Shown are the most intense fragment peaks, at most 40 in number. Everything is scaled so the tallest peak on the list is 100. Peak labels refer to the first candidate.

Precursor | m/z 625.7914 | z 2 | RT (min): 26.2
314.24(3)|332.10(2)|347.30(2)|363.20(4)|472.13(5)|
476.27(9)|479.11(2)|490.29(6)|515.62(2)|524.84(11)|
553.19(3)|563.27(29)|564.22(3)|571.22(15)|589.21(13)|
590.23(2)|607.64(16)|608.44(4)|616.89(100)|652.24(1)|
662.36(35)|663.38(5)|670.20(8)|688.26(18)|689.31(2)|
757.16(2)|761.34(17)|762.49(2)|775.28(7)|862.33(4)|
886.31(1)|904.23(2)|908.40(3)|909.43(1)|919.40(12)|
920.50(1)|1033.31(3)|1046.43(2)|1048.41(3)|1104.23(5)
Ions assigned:
mz,ion
347.30,y_3
476.27,y_4
563.27,y_5
662.36,y_6
761.34,y_7
862.33,y_8
919.40,y_9
1048.41,y_10
524.84,y_10++
332.10,b_3
490.29,b_5
589.21,b_6
688.26,b_7
775.28,b_8
904.23,b_9
1033.31,b_10
1104.23,b_11
314.24,b_3-H2O
472.13,b_5-H2O
571.22,b_6-H2O
670.20,b_7-H2O
886.31,b_9-H2O
616.89,parent-H2O++
564.22,y_5 isotope
590.23,b_6 isotope
663.38,y_6 isotope
689.31,b_7 isotope
762.49,y_7 isotope
920.50,y_9 isotope
Peptide matches:
* DSEGTVVSEEAK: secure
Calculated mass: 1249.5674 Da
Precursor mass error: +0.7 ppm
Intensity explained: 89%
Cleavages seen: 10 of 11
Stretches of unproven order: D1-S2

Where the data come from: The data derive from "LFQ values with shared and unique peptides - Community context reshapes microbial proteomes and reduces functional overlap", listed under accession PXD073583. Sample conditions: medium: YCFA medium. Cleavage enzyme: trypsin. Fragment ions were generated by CID. Fragment m/z values are accurate only to about 0.5.